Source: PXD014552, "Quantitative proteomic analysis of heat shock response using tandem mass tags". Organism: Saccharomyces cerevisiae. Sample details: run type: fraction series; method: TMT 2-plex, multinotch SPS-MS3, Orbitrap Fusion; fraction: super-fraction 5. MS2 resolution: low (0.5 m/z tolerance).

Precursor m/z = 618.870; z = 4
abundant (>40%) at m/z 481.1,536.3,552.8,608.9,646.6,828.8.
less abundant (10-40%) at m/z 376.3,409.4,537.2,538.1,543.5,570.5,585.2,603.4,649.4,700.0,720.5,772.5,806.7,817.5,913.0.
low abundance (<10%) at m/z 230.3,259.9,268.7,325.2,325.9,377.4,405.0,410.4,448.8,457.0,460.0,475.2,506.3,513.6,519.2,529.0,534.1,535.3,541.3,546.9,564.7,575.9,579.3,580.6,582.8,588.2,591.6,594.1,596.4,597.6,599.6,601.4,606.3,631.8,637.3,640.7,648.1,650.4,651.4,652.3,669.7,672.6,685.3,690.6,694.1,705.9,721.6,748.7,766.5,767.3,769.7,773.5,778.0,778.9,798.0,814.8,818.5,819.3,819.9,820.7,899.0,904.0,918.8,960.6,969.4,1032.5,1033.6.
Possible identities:
#1 [TMT6plex]-GLLK[TMT6plex]RGELDNTPALC[Carbamidomethyl]K[TMT6plex] [confident, 99%]
Modified residues: a TMT 6/10/11-plex tag on the N-terminus, a TMT 6/10/11-plex tag on K4, carbamidomethylation on C15 and a TMT 6/10/11-plex tag on K16
Molecular formula: C100[13C]12H193N26[15N]3O30S
Monoisotopic mass: 2471.4502 Da
Matched intensity: 71%
What each peak is: 608.9 = b13^3; 481.1 = b9^3; 646.6 = b14^3; 536.3 = y2; 552.8 = b11^3; 828.8 = b11^2; 913.0 = b13^2; 409.4 = y5^2; 649.4 = y3; 376.3 = y1; 720.5 = y4; 817.5 = y5; 585.2 = b12^3; 537.2 = y2 13C; 700.0 = b15^3; 969.4 = b14^2; 519.2 = b10^3 or y2-NH3; 650.4 = y3 13C; 778.0 = b10^2; 721.6 = y4 13C; 1032.5 = y7; 325.2 = y3^2; 818.5 = y5 13C; 268.7 = y2^2; 1033.6 = y7 13C; 377.4 = y1 13C